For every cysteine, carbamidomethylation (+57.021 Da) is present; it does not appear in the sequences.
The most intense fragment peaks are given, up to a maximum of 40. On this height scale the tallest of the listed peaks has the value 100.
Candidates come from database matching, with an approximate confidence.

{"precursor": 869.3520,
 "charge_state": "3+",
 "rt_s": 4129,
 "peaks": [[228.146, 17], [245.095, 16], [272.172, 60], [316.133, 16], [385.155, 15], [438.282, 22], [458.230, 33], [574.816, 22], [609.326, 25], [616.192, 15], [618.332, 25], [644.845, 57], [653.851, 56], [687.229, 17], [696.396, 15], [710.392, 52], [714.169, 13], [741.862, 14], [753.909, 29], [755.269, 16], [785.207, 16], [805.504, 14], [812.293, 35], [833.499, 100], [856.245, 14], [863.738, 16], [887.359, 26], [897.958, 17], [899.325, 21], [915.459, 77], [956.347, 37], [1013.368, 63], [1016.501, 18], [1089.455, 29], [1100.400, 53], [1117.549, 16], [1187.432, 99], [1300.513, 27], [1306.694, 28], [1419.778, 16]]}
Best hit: [Acetyl]-MES[Phospho]DEAAAVS[Phospho]PQATTPSGGTGASGPK 90%
Elemental formula: C99H162N28O48P2S; Precursor error: +1.9 ppm; Cleavages seen: 6 of 25; Protein: WD-40 repeat-containing protein MSI4 (MSI4, O22607); Species: Arabidopsis thaliana; Observed mass: 2605.034 Da
Marked peaks:
y11++	458.23
b5-H3PO4	616.19
b6-H3PO4	687.23
b5	714.17
y17-H3PO4++	741.86
b6	785.21
b7	856.25
y21-H3PO4++	897.96
y11	915.46
y12	1016.50
y13	1117.55

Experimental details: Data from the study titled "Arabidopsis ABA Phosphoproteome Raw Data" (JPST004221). organism=Arabidopsis thaliana. Experimental condition: strain: Col-0; genotype: wild type; material: root; treatment: abscisic acid (ABA); dose: 50 µM; time: 0 min; extract: phosphopeptide enrichment (HAMMOC). The digesting enzyme was trypsin. Data were collected with HCD fragmentation on Q Exactive.